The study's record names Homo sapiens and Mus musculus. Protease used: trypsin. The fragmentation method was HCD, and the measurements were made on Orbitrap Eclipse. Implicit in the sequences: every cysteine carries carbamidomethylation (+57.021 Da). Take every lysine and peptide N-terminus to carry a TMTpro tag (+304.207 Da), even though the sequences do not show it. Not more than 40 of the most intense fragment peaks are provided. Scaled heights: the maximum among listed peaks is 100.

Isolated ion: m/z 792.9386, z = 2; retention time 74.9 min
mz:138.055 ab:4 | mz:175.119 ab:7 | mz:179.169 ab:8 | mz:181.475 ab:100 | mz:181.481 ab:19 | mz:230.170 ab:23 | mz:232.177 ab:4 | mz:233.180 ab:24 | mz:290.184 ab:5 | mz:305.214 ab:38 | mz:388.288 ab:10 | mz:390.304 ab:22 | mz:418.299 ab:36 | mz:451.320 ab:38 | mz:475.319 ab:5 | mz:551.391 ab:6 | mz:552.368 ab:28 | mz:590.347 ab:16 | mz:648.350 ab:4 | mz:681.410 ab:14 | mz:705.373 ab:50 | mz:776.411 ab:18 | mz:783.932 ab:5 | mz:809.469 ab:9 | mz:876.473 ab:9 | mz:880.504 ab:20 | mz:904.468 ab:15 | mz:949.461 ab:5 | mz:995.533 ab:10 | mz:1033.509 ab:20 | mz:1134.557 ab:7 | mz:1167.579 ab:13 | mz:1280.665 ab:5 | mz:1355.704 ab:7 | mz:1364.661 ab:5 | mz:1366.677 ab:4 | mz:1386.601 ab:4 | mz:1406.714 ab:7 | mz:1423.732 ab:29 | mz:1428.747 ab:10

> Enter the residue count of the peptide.
9 residues.

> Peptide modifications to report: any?
No modification to report.

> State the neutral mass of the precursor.
1583.863 Da, where the mass equals 2 times (m/z − 1.00728).

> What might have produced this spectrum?
* LGDDAQETK | 99%

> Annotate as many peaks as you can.
tag ion: 305.214
a1: 390.304
b1: 418.299
y1: 451.320
b2: 475.319
y2: 552.368
b3: 590.347
y3: 681.410
b4: 705.373
b5: 776.411
parent-H2O^2: 783.932
y4: 809.469
a6: 876.473
y5: 880.504
b6: 904.468
y6: 995.533
b7: 1033.509
b8: 1134.557
y8: 1167.579

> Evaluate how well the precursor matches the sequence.
From the calculated m/z, 792.9399, an error of -1.6 ppm follows.

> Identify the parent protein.
SEC14 domain and spectrin repeat-containing protein 1 (SESTD1, Q86VW0, Homo sapiens), residues 527 to 535 (other genes whose proteins hold it: 1).

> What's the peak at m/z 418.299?
The annotation at m/z 418.299 is b1, which stands for the first residue (L), charge 1+.